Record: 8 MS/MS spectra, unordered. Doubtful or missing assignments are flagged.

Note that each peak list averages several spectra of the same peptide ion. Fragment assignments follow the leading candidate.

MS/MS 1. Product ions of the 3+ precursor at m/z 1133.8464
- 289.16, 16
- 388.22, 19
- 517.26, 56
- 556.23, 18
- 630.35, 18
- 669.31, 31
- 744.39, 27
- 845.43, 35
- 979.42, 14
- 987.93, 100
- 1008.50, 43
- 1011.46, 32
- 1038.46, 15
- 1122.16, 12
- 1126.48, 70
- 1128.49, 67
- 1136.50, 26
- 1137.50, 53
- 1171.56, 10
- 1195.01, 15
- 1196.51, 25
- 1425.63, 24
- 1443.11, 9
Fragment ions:
- y2, 289.16
- y3, 388.22
- y4, 517.26
- y5, 630.35
- y6, 744.39
- y7, 845.43
- y8, 1008.50
- y9, 1171.56
- y16^2, 987.93
- y17^2, 1038.46
- y19^2, 1137.50
- y20^2, 1195.01
- b6, 556.23
- b7, 669.31
- b10, 1011.46
- b11, 1126.48
- b14, 1425.63
- y16-NH3^2, 979.42
- y19-H2O^2, 1128.49
Best match: NGDPTALNDLDPTTPDTFDNNYYTNIEVNR
Confidence: 0.90
Cleavages seen: 14 of 29
Stretches of unproven order: N1-A6, N8-L10, P12-T13, P15-N21, N29-R30

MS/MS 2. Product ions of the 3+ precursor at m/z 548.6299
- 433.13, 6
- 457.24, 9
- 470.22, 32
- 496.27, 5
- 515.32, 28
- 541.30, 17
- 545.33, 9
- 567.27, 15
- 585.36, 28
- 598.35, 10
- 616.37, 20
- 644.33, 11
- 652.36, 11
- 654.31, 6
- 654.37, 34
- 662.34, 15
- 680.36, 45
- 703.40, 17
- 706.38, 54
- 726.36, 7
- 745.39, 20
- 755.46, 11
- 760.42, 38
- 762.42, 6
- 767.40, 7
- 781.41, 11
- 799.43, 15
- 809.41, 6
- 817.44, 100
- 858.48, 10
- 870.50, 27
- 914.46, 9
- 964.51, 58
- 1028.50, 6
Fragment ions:
- y5, 515.32
- y6, 616.37
- y7, 703.40
- y8, 760.42
- y9, 817.44
- y10, 964.51
- b5, 470.22
- b6, 567.27
- b7, 680.36
- b11, 1028.50
- y6-H2O, 598.35
- y9-H2O, 799.43
- b7-H2O, 662.34
- b8-H2O, 809.41
- a7, 652.36
Best match: PSTPSPIFGGSTGGLLR
Confidence: 0.99
Cleavages seen: 8 of 16
Stretches of unproven order: P1-S5, G13-R17

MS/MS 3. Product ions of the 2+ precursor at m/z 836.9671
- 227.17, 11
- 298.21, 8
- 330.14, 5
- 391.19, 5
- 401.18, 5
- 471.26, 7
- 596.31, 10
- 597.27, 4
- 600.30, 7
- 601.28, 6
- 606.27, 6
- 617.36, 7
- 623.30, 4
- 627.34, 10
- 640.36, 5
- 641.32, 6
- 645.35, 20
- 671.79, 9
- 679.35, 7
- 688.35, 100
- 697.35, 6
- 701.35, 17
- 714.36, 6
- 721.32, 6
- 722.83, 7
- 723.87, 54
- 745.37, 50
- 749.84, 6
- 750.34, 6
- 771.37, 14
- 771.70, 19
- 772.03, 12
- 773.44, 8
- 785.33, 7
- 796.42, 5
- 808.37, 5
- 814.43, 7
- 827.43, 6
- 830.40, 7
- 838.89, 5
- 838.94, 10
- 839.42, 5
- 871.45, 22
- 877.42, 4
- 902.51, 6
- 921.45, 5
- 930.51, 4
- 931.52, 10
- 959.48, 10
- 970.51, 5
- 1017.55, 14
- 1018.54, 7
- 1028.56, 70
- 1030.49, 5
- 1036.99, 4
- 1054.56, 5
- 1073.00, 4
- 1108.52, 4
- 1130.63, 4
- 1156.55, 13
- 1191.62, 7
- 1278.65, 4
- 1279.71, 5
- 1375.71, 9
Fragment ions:
- y7, 773.44
- y9, 931.52
- y10, 1028.56
- y11, 1191.62
- y11^2, 596.31
- y12, 1278.65
- y13, 1375.71
- y13^2, 688.35
- y14^2, 723.87
- b2, 227.17
- b3, 298.21
- b6, 645.35
- y13-H2O^2, 679.35
- b6-H2O, 627.34
- a6, 617.36
Best match: LLAPSYPSATLLAEAR
Confidence: 0.90
Cleavages seen: 7 of 15
Stretches of unproven order: S8-A9, T10-R16

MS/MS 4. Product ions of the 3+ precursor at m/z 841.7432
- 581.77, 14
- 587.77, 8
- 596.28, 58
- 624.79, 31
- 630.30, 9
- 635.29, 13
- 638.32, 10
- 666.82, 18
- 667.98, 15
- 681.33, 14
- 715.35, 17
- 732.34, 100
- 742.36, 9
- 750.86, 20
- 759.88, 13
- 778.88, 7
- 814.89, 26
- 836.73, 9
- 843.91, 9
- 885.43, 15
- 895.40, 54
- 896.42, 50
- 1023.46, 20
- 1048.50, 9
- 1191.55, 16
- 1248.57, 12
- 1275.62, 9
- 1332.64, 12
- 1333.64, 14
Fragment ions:
- y6, 635.29
- y7, 732.34
- y8, 895.40
- y9, 1023.46
- y11, 1191.55
- y11^2, 596.28
- y12, 1248.57
- y12^2, 624.79
- y13^2, 681.33
- b8, 885.43
- b9, 1048.50
- b10^2, 581.77
- b11, 1275.62
- b11^2, 638.32
- b12, 1332.64
- b12^2, 666.82
- b13^2, 715.35
- b14^2, 750.86
- b15^2, 814.89
- b16^2, 896.42
- y11-NH3^2, 587.77
- b14-NH3^2, 742.36
- b12 13C, 1333.64
Best match: LGSTLHFEYNLGPAQYPGQTSDK
Confidence: 0.90
Cleavages seen: 10 of 22
Stretches of unproven order: L1-E8, G18-K23

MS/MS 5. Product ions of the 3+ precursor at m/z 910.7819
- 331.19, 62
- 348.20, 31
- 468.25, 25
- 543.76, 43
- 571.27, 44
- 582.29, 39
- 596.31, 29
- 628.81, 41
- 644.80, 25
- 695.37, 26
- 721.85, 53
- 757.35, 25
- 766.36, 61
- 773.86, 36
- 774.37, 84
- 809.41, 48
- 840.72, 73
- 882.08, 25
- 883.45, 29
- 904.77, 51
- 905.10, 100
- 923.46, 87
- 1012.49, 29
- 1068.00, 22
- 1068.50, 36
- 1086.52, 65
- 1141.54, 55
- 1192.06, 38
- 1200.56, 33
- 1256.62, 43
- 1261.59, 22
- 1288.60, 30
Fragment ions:
- y3, 331.19
- y4, 468.25
- y5, 582.29
- y6, 695.37
- y7, 809.41
- y8, 923.46
- y9, 1086.52
- y9^2, 543.76
- y11, 1256.62
- y11^2, 628.81
- y12^2, 721.85
- y18^2, 1068.00
- y20^2, 1192.06
- y21^3, 840.72
- b3, 348.20
- b5, 596.31
- b8, 883.45
- b9, 1012.49
- b10, 1141.54
- b10^2, 571.27
- b11, 1288.60
- b11^2, 644.80
- b13^2, 766.36
- b20^2, 1200.56
- y9-H2O, 1068.50
- b13-H2O^2, 757.35
- parent-H2O^3, 904.77
- parent-NH3^3, 905.10
Best match: PIHTFSTVEEFWGLYNNINHPSK
Confidence: 0.99
Cleavages seen: 16 of 22
Taxon: Zea mays
Stretches of unproven order: P1-I2, T4-F5, S6-V8, P21-K23

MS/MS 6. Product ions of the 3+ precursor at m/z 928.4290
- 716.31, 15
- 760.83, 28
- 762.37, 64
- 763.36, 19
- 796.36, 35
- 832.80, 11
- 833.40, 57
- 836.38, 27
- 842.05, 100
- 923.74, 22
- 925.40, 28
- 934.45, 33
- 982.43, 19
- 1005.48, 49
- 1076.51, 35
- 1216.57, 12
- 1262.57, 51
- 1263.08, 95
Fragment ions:
- y7, 762.37
- y8, 833.40
- y9, 934.45
- y10, 1005.48
- y11, 1076.51
- y26^3, 842.05
- b12, 1262.57
- b19^2, 925.40
- b14-NH3^2, 716.31
Best match: MQPPATEMHPAADAATSAATAQADTTAR
Confidence: 0.60

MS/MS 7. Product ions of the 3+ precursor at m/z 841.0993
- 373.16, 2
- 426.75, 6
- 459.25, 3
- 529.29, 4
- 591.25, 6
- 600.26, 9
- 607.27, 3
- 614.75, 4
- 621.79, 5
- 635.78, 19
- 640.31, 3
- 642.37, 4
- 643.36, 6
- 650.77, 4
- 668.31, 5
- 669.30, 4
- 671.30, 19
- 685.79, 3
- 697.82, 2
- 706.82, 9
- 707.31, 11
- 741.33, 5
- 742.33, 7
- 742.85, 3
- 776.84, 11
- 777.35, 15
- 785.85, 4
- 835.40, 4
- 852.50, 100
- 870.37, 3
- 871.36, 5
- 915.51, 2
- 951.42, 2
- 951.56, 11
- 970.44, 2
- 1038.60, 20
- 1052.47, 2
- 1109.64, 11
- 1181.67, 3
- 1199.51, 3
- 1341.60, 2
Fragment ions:
- y4, 529.29
- y5, 642.37
- y7, 852.50
- y7^2, 426.75
- y8, 951.56
- y9, 1038.60
- y10, 1109.64
- b6, 668.31
- b8, 870.37
- b11, 1199.51
- b11^2, 600.26
- b12^2, 635.78
- b13, 1341.60
- b13^2, 671.30
- b14^2, 706.82
- b15^2, 742.33
- b16^2, 785.85
- b17^2, 835.40
- b9-H2O, 951.42
- b10-H2O, 1052.47
- b11-H2O^2, 591.25
- b14-H2O^2, 697.82
- b16-H2O^2, 776.84
- b16-NH3^2, 777.35
- a6, 640.31
- TEAA internal, 373.16
- b6 13C, 669.30
- b14^2 13C, 707.31
- b15^2 13C, 742.85
Best match: LSHSGWN[+0.9840]SVTEAAAASVPLLAWPR
Confidence: 0.90
Cleavages seen: 11 of 23
Stretches of unproven order: L1-W6, N7-S8, V9-E11, P18-L19, A21-R24

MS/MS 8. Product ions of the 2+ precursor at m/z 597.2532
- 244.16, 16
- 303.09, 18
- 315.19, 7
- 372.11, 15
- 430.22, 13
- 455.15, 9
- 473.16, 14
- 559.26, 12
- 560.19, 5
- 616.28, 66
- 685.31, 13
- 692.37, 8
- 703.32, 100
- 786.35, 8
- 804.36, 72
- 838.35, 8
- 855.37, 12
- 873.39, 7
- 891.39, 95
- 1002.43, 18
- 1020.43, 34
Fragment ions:
- y2, 244.16
- y3, 315.19
- y4, 430.22
- y5, 559.26
- y6, 616.28
- y7, 703.32
- y8, 804.36
- y9, 891.39
- y10, 1020.43
- b2, 303.09
- y7-H2O, 685.31
- y8-H2O, 786.35
- y9-H2O, 873.39
- y10-H2O, 1002.43
- b3-H2O, 372.11
- b4-H2O, 473.16
- b5-H2O, 560.19
Best match: [+42.0106]-MESTSGEDAPK
Confidence: 0.99
Cleavages seen: 9 of 10
Stretches of unproven order: P10-K11

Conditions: Organism(s): Zea mays. Fragmentation used: CID.